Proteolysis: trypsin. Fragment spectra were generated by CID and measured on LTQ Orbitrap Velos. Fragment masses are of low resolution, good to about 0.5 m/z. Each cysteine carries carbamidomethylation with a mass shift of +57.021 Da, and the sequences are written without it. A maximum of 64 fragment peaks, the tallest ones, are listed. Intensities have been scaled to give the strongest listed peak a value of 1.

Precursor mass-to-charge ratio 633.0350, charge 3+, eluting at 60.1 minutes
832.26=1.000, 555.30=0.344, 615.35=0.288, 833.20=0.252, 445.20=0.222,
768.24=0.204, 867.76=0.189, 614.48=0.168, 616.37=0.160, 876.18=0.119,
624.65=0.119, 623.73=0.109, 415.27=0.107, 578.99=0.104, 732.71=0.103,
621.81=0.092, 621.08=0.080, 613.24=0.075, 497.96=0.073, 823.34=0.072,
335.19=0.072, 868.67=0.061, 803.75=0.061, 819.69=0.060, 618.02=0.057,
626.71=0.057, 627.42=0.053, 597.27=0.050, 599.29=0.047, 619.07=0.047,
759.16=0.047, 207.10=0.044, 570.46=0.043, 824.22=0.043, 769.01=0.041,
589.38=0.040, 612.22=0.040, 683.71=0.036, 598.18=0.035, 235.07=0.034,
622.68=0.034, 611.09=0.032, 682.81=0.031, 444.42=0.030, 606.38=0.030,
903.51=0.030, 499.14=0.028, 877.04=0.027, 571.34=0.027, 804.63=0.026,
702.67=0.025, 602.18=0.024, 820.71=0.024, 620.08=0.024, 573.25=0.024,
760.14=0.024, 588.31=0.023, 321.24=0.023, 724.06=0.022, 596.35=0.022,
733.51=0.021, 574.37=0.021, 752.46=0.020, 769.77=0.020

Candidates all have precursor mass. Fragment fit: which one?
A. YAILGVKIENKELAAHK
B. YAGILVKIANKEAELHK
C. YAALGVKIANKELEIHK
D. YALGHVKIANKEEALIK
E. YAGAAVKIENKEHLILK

E. Matched b and y fragment ions: 5 for A, 6 for B, 7 for C, 12 for D and 15 for E.

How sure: confident
Matched peaks:
  207.10 a2
  235.07 b2
  497.96 y8++
  555.30 y15+++
  732.71 y12++
  752.46 y6
  768.24 y13++
  832.26 y15++
  867.76 y16++
  876.18 b16++
  903.51 b9